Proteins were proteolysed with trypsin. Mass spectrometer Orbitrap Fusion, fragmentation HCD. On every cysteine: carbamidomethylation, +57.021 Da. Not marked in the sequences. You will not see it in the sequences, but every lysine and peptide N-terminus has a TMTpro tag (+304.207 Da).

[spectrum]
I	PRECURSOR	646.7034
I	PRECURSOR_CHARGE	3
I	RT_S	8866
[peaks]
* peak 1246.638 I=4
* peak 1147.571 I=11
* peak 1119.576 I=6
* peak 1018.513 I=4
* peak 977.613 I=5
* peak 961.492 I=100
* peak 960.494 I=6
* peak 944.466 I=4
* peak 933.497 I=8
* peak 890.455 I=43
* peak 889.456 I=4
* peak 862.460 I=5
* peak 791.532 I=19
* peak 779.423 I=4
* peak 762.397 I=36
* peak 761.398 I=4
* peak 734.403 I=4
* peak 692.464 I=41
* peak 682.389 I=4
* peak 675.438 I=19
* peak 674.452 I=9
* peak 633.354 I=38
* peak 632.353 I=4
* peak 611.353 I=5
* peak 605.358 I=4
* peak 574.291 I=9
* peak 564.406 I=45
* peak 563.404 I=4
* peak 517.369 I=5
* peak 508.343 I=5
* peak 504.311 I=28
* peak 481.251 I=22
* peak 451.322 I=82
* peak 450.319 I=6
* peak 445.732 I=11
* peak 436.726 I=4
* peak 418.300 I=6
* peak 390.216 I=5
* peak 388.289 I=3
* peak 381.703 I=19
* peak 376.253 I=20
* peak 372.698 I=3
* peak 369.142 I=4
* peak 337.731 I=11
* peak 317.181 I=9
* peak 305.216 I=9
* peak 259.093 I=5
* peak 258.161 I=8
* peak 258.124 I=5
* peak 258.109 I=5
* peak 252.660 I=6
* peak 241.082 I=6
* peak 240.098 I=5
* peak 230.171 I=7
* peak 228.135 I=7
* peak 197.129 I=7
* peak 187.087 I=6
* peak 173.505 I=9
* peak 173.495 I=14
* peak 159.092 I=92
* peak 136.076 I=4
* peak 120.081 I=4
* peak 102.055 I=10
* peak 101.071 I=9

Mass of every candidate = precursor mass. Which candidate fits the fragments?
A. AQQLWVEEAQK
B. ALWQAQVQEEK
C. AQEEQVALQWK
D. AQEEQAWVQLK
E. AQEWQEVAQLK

D, which is AQEEQAWVQLK. Matched b and y ion counts: 3 for A, 3 for B, 6 for C, 13 for D and 7 for E.

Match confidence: 99%
Fragment annotation: 451.322: y1; 564.406: y2; 692.464: y3; 791.532: y4; 977.613: y5; 376.253: b1; 504.311: b2; 633.354: b3; 762.397: b4; 890.455: b5; 961.492: b6; 1147.571: b7; 1246.638: b8; 674.452: y3-H2O; 675.438: y3-NH3; 944.466: b6-NH3; 605.358: a3; 734.403: a4; 862.460: a5; 933.497: a6; 1119.576: a7; 228.135: int. VQ; 240.098: int. QE-H2O; 241.082: int. EE-H2O; 258.109: int. QE; 258.124: int. AW; 259.093: int. EE; 101.071: Imm-Q; 102.055: Imm-E; 159.092: Imm-W; 305.216: tag ion